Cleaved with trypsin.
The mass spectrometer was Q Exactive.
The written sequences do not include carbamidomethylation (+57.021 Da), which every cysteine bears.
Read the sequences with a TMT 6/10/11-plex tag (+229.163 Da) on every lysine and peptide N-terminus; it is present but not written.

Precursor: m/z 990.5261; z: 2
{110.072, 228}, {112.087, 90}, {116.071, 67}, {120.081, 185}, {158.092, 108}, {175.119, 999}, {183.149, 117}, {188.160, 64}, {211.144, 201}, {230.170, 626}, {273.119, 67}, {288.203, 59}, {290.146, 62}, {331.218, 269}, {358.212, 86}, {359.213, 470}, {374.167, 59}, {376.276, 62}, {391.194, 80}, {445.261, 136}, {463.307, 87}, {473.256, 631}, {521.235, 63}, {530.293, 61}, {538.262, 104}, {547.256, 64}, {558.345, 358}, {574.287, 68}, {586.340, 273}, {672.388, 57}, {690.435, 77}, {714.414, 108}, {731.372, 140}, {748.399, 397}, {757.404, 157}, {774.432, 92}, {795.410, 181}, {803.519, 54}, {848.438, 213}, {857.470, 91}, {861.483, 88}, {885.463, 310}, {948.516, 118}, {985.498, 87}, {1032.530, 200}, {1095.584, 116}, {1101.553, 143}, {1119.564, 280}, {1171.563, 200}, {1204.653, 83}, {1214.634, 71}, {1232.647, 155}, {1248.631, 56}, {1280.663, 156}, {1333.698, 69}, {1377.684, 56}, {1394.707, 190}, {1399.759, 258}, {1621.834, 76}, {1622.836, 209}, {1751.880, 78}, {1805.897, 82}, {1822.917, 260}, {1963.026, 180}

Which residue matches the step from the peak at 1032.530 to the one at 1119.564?
Delta = 87.034; match: serine (S) (residue mass 87.032).

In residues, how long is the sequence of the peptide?
Peptide length = 15 residues.

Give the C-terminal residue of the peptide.
Arginine (R)

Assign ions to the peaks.
112.087: imm. R-NH3; 120.081: imm. F; 158.092: y1-NH3; 175.119: y1; 183.149: internal LP-CO; 211.144: internal LP; 230.170: tag ion; 273.119: y2-NH3; 290.146: y2; 331.218: a1; 358.212: internal PLF; 359.213: b1; 374.167: y3-NH3; 391.194: y3; 445.261: a2; 473.256: b2; 521.235: y4-NH3; 538.262: y4; 558.345: a3; 574.287: internal PLFTD; 586.340: b3; 731.372: y6-NH3; 748.399: y6; 757.404: b5; 857.470: a6; 861.483: y7; 885.463: b6; 948.516: y8; 1032.530: b7; 1095.584: y9; 1101.553: b8-H2O; 1119.564: b8; 1204.653: a9; 1214.634: b9-H2O; 1232.647: b9; 1280.663: y11; 1377.684: y12-NH3; 1394.707: y12; 1621.834: y14

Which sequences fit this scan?
ENINGQFSLPLFTDR
ID confidence: 0.99
Other candidates: -

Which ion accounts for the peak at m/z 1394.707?
The peak at m/z 1394.707 is assigned to y12, which represents the last 12 residues (NGQFSLPLFTDR), charge 1+.

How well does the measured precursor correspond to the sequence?
theoretical_mz=990.5230; error=+3.1 ppm.